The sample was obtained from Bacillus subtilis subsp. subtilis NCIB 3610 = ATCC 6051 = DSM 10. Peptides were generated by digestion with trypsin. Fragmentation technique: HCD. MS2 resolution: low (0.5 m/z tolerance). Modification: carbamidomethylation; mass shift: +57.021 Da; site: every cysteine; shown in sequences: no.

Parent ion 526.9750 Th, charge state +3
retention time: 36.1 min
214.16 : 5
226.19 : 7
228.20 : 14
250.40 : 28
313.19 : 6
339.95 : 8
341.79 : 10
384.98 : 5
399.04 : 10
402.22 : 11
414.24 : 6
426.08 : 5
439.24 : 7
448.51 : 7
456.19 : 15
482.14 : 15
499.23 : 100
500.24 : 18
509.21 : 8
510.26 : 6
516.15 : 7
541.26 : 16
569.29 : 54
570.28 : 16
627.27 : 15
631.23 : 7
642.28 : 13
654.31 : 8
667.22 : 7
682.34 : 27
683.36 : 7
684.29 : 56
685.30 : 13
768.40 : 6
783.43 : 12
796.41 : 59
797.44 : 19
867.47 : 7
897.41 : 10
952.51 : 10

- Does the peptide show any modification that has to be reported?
  No, there is none to report.

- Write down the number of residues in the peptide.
  Number of residues: 15.

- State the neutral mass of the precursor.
  1577.903 Da; that is (m/z − 1.00728) times 3.

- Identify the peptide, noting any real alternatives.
  REIGIINVGQPGAVR [confident, 99%]

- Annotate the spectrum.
  y4 402.22, y5 499.23, y6 627.27, y7 684.29, y8 783.43, y9 897.41, b4 456.19, b5 569.29, b6 682.34, b6^2 341.79, b7 796.41, b9 952.51, y5-17 482.14, y7-17 667.22, b3 or b7^2 399.04, a5 or b10^2 541.26, y5 iso1 500.24, b5 iso1 570.28, b6 iso1 683.36, y7 iso1 685.30, b7 iso1 797.44

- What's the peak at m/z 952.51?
  The ion b9 gives the peak at m/z 952.51; it corresponds to the first 9 residues (REIGIINVG), charge 1+.

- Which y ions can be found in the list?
  y4, y5, y6, y7, y8 and y9.

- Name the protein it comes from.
  4-deoxy-L-threo-5-hexosulose-uronate ketol-isomerase (kduI, P50843), residues 74 to 88.

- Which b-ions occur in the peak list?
  b4, b5, b6, b7 and b9.